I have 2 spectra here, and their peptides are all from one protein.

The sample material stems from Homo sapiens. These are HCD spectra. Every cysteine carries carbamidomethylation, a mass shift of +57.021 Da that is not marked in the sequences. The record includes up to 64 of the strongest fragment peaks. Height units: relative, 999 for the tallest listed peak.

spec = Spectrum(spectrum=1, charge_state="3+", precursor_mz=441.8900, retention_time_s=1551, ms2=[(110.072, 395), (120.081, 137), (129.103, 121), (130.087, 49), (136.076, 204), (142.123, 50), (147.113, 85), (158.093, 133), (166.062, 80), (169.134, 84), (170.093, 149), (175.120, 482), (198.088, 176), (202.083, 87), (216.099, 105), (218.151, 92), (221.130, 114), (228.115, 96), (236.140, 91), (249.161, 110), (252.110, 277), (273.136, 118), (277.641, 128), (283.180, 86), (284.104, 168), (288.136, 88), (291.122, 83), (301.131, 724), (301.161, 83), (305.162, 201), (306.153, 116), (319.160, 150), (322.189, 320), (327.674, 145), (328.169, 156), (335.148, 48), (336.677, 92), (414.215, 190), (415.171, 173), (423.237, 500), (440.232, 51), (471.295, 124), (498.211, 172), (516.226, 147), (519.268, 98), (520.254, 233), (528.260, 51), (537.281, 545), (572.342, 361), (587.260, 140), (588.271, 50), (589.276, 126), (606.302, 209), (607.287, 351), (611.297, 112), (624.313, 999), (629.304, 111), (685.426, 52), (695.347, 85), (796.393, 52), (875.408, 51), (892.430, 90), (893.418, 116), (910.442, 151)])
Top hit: IYHNTASNTFR
Confidence: strong, 90%
Ions assigned: 110.07 [imm H], 120.08 [imm F], 136.08 [imm Y], 158.09 [y1-17], 175.12 [y1], 198.09 [internal NT-18], 202.08 [internal SN], 216.10 [internal NT], 249.16 [a2], 252.11 [internal HN], 273.14 [internal YH-28], 301.13 [internal YH], 305.16 [y2-17], 306.15 [b5-18^2], 322.19 [y2], 414.22 [b3], 415.17 [internal YHN], 423.24 [y3], 516.23 [internal YHNT], 519.27 [y4-18], 520.25 [y4-17], 528.26 [b4], 537.28 [y4], 606.30 [y5-18], 607.29 [y5-17], 611.30 [b5-18], 624.31 [y5], 629.30 [b5], 695.35 [y6], 796.39 [y7], 892.43 [y8-18], 893.42 [y8-17], 910.44 [y8]

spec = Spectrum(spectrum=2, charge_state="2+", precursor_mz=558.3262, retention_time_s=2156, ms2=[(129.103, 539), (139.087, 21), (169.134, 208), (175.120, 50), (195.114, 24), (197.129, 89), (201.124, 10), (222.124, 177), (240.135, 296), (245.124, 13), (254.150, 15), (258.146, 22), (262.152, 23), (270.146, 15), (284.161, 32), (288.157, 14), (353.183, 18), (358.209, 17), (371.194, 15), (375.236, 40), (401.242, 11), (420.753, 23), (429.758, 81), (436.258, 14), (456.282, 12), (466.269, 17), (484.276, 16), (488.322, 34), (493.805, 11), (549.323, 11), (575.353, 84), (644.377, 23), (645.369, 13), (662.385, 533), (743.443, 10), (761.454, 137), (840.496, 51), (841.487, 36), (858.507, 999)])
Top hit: EKPVSSILSR
Confidence: very strong, 99%
Ions assigned: 169.13 [internal PV-28], 175.12 [y1], 197.13 [internal PV], 201.12 [internal SI], 240.14 [b2-18], 245.12 [y2-17], 258.15 [b2], 262.15 [y2], 270.15 [internal SSI-18], 284.16 [internal PVS], 288.16 [internal SSI], 358.21 [y3-17], 371.19 [internal PVSS], 375.24 [y3], 401.24 [internal SSIL], 420.75 [y8-18^2], 429.76 [y8^2], 436.26 [b4-18], 484.28 [internal PVSSI], 488.32 [y4], 493.81 [y9^2], 549.32 [prec-18^2], 575.35 [y5], 644.38 [y6-18], 662.39 [y6], 743.44 [y7-18], 761.45 [y7], 840.50 [y8-18], 841.49 [y8-17], 858.51 [y8]

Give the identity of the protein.
Ena/VASP-like protein (EVL, Q9UI08).

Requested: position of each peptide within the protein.
IYHNTASNTFR (38-48), EKPVSSILSR (333-342).

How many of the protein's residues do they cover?
Coverage by residue: 21 of 416 (5%).